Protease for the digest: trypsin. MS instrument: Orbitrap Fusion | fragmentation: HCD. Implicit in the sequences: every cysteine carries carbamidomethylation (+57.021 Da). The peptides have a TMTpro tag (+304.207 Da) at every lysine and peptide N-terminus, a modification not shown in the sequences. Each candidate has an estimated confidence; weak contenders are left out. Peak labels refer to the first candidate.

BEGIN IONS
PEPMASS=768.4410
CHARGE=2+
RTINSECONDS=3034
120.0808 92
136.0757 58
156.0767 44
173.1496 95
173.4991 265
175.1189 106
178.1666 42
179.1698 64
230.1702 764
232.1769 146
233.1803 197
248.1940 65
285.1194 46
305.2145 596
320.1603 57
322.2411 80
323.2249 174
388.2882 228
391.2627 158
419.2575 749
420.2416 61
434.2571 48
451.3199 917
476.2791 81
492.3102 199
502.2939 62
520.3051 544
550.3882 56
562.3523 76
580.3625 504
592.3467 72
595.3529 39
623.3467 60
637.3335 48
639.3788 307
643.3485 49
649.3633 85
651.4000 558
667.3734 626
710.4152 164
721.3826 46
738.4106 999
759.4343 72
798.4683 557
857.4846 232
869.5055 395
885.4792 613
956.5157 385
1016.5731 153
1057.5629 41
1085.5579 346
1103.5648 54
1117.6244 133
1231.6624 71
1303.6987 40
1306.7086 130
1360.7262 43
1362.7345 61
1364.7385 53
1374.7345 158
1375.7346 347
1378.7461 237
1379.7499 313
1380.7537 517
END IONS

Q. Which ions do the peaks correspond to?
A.
y1 +K: 451.3199
y2 +E: 580.3625
y3 +A: 651.4000
y4 +F: 798.4683
y5 +A: 869.5055
y6 +F: 1016.5731
y7 +T: 1117.6244
b1 +N: 419.2575
b2 +T: 520.3051
b3 +F: 667.3734
b4 +A: 738.4106
b5 +F: 885.4792
b6 +A: 956.5157
b7 +E: 1085.5579
y2-H2O: 562.3523
b2-H2O: 502.2939
b3-H2O: 649.3633
b4-NH3: 721.3826
a1: 391.2627
a2: 492.3102
a3: 639.3788
a4: 710.4152
a5: 857.4846
a7: 1057.5629
precursor-H2O++: 759.4343
internal TFA: 320.1603
imm. F: 120.0808
intact tag: 305.2145

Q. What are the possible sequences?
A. NTFAFAEK
Confidence in the match: 0.99

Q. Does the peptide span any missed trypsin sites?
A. No missed cleavages.